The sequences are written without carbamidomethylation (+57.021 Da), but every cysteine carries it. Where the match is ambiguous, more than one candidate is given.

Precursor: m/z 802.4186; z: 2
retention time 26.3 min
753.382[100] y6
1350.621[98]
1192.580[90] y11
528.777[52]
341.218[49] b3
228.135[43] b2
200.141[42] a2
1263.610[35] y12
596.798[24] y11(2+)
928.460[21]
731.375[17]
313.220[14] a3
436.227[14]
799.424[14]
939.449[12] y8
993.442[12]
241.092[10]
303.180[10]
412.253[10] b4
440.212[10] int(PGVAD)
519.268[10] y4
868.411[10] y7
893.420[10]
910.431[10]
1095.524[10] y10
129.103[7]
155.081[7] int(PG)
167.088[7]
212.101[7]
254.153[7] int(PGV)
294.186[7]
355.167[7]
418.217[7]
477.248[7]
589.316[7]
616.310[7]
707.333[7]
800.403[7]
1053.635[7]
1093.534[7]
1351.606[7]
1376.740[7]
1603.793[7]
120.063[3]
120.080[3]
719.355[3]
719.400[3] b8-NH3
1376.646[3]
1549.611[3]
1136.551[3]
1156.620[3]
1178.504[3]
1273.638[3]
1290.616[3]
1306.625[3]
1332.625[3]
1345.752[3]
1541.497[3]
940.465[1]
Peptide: NILAPGVADPHGTWR
Posterior probability: 0.99
PTMs: none
Elemental formula: C72H110N22O20
Calculated mass: 1602.8267 Da
Precursor error: -2.5 ppm
Bonds covered: 8 of 14
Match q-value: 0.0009
Taxon: Cicer arietinum
Residues whose order the peaks leave open: N1-I2, G6-V7, P10-H11, G12-R15

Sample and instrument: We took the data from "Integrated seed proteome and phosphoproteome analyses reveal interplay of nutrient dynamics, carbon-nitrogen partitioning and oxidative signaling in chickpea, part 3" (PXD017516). The sample was taken from Cicer arietinum. The enzyme used for digestion was trypsin. Recorded on TripleTOF 6600.